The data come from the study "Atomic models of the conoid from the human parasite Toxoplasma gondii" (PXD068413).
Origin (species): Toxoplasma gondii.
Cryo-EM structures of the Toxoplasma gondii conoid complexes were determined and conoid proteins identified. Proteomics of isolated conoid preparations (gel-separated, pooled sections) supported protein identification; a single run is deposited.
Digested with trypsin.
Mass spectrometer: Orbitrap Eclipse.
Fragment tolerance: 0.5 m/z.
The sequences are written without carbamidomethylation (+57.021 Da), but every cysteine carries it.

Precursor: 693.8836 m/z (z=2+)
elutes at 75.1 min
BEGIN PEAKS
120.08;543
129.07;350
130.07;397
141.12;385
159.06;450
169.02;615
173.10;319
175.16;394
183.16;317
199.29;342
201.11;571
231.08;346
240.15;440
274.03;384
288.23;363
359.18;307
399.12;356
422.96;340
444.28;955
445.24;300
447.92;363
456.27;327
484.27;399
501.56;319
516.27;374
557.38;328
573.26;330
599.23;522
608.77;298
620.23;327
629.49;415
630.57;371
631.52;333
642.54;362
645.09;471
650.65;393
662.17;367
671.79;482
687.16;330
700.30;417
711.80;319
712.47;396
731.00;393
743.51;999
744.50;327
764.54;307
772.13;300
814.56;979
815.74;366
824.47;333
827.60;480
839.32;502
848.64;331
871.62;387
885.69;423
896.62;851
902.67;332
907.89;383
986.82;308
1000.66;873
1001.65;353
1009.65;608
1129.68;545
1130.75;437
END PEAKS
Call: ASVEDAATAVALLR, probability 0.99
Mods: none; Chemical formula: C59H103N17O21; Monoisotopic mass: 1385.7514 Da; Protein match: Phosphatidylcholine transfer protein (TGME49_231000, A0A125YIF3); Position in protein: 97-110; Organism: Toxoplasma gondii; Neutral mass: 1385.753 Da
Annotated peaks: 141.12: b(2)-H2O | 159.06: b(2) | 175.16: y(1) | 240.15: b(3)-H2O | 288.23: y(2) | 484.27: b(5)-H2O | 573.26: b(6) | 642.54: y(6) | 743.51: y(7) | 744.50: y(7) isotope | 814.56: y(8) | 815.74: y(8) isotope | 885.69: y(9) | 1000.66: y(10) | 1001.65: y(10) isotope | 1129.68: y(11) | 1130.75: y(11) isotope